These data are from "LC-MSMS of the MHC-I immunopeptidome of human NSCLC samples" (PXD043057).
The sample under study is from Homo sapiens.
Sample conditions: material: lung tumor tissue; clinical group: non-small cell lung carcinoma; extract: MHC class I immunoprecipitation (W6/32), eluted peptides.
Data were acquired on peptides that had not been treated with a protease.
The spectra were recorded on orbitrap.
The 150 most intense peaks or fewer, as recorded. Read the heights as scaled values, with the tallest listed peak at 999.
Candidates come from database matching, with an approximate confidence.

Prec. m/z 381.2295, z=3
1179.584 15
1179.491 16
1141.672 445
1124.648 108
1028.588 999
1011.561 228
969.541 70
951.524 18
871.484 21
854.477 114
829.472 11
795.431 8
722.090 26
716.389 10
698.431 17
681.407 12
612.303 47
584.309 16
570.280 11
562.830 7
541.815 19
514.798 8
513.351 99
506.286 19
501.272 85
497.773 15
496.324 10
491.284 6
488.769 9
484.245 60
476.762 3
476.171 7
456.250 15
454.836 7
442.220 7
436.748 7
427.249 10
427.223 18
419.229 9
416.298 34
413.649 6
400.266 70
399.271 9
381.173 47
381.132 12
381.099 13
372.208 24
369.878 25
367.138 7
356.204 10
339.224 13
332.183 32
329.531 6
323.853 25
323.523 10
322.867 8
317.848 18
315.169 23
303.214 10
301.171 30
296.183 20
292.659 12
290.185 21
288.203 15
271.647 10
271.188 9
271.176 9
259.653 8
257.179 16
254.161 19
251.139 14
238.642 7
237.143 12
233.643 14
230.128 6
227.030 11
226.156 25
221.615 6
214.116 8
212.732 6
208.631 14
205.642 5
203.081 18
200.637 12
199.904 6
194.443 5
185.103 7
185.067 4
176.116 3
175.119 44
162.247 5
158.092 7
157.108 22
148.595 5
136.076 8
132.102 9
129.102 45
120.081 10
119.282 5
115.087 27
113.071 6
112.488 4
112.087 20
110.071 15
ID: RRMGQPKRL
Estimated probability: 0.99
Molecular formula: C47H88N20O11S
Precursor error: +0.4 ppm
Matched intensity: 31%
Bonds covered: 7 of 8
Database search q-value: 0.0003
Source protein: PR domain zinc finger protein 2 (PRDM2, Q13029)
Location: 1395-1403
Measured neutral mass: 1140.667 Da
Residues the ladder does not order: none
Assignments:
mz,ion
112.087,imm(R-NH3)
132.102,y1
148.595,b2-NH3++
157.108,b2++
214.116,b3-NH3++
251.139,b4++
257.179,y4++
271.176,y2-NH3
288.203,y2
296.183,b2-NH3
315.169,b5++
399.271,y3-NH3
416.298,y3
419.229,b7-NH3++
427.223,b3-NH3
484.245,b4-NH3
496.324,y4-NH3
501.272,b4
513.351,y4
612.303,b5-NH3
681.407,y6-NH3
698.431,y6
829.472,y7
854.477,b7
1141.672,parent